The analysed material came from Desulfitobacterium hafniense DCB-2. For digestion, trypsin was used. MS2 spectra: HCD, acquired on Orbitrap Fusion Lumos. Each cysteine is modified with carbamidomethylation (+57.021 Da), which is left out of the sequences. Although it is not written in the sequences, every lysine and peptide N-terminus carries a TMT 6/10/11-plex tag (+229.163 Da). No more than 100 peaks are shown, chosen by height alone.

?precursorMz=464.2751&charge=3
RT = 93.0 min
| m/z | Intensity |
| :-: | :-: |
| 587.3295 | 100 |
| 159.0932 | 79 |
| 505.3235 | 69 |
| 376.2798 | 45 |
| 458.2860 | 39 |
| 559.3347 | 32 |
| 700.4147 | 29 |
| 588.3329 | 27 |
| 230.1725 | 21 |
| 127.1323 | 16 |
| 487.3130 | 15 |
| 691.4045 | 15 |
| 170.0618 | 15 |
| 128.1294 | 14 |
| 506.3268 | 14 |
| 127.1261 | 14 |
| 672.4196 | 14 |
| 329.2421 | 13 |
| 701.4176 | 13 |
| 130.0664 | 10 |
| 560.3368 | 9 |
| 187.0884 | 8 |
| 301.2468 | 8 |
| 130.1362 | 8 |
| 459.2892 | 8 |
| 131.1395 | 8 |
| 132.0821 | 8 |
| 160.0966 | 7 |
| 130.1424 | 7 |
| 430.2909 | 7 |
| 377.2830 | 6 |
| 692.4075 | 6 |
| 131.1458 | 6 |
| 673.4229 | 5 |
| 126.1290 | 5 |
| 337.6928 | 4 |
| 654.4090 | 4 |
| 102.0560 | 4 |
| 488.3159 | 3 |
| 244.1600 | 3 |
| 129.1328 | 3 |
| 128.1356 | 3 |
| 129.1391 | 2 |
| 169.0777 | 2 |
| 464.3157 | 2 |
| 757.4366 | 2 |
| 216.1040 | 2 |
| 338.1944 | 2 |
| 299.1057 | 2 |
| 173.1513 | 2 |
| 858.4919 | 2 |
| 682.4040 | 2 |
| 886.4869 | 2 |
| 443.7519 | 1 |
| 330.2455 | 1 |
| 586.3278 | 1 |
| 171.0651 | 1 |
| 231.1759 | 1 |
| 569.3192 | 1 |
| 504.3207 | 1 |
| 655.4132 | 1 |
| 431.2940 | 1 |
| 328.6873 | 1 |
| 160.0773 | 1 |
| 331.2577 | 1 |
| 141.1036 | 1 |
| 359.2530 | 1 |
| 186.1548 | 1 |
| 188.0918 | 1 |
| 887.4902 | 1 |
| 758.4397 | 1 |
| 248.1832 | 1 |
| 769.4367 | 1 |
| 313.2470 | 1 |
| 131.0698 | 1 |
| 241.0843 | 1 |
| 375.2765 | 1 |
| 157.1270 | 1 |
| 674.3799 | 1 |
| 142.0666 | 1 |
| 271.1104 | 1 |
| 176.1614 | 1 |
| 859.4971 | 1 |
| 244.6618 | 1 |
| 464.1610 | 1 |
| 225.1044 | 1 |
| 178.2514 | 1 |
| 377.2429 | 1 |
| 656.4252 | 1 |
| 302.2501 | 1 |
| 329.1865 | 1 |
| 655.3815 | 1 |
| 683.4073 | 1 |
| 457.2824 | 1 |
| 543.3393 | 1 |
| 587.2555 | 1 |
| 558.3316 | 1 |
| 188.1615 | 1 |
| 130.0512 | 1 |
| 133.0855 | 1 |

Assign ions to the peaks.
102.06 -> Imm-E, 126.13 -> reporter ion, 127.13 -> reporter ion, 127.13 -> reporter ion, 128.13 -> reporter ion, 128.14 -> reporter ion, 129.13 -> reporter ion, 129.14 -> reporter ion, 130.14 -> reporter ion, 130.14 -> reporter ion, 131.14 -> reporter ion, 131.15 -> reporter ion, 159.09 -> Imm-W, 160.10 -> Imm-W 13C, 230.17 -> cleaved tag, 231.18 -> cleaved tag 13C, 244.16 -> y(2)-H2O++, 244.66 -> y(2)-H2O++ 13C, 301.25 -> a(1), 302.25 -> a(1) 13C, 329.24 -> b(1), 330.25 -> b(1) 13C, 337.69 -> y(3)-NH3++, 338.19 -> y(3)-NH3++ 13C, 359.25 -> y(1)-NH3, 376.28 -> y(1), 377.28 -> y(1) 13C, 430.29 -> a(2), 431.29 -> a(2) 13C, 458.29 -> b(2), 459.29 -> b(2) 13C, 487.31 -> y(2)-H2O, 488.32 -> y(2)-H2O 13C, 505.32 -> y(2), 506.33 -> y(2) 13C, 559.33 -> a(3), 560.34 -> a(3) 13C, 569.32 -> b(3)-H2O, 587.33 -> b(3), 588.33 -> b(3) 13C, 672.42 -> a(4), 673.42 -> a(4) 13C, 674.38 -> y(3)-NH3, 682.40 -> b(4)-H2O, 683.41 -> b(4)-H2O 13C, 691.40 -> y(3), 692.41 -> y(3) 13C, 700.41 -> b(4), 701.42 -> b(4) 13C

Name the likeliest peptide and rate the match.
VEELWEK
Confidence in the match: high, 99%

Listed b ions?
b1, b2, b3 and b4.

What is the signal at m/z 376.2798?
You are looking at y(1) at m/z 376.2798, which corresponds to the last residue (K), charge 1+.

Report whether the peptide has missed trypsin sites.
None present.